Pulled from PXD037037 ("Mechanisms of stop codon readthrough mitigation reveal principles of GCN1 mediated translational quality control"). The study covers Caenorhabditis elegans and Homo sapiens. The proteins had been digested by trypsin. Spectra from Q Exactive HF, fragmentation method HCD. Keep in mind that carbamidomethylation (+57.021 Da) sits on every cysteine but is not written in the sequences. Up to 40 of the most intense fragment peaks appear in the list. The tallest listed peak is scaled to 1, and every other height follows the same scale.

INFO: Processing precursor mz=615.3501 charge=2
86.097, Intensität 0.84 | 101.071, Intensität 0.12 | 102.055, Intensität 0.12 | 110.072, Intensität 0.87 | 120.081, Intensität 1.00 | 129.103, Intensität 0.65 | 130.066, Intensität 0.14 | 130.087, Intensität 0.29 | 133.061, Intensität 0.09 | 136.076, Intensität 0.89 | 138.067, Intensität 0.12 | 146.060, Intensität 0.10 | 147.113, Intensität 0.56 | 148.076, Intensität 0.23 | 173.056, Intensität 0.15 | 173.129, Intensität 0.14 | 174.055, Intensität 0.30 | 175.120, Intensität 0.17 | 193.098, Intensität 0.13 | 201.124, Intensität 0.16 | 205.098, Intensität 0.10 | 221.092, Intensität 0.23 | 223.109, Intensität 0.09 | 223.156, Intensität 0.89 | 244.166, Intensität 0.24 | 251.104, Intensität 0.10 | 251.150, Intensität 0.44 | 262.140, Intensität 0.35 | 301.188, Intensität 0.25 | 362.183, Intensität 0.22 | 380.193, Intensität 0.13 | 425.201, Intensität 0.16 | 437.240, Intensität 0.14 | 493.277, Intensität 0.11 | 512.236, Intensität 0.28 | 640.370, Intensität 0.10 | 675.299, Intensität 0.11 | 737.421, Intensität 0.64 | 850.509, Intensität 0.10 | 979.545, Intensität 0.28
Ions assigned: 147.113 -> y1 | 244.166 -> y2 | 301.188 -> y3 | 640.370 -> y6 | 737.421 -> y7 | 850.509 -> y8 | 979.545 -> y9 | 251.150 -> b2 | 380.193 -> b3 | 493.277 -> b4 | 129.103 -> y1-H2O | 130.087 -> y1-NH3 | 362.183 -> b3-H2O | 223.156 -> a2 | 437.240 -> int(ELPP) | 86.097 -> immonium L/I | 102.055 -> immonium E | 110.072 -> immonium H
Proposed peptides:
1) HIELPPIEGPK [99%]
Modifications: none
Chemical formula: C57H92N14O16
Monoisotopic mass: 1228.6816 Da
Error: +3.3 ppm
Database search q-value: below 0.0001
Protein match: Set1/Ash2 histone methyltransferase complex subunit ash-2 (ash-2, G5EFZ3)
Protein positions: 206-216
Taxon: Caenorhabditis elegans
Neutral mass: 1228.686 Da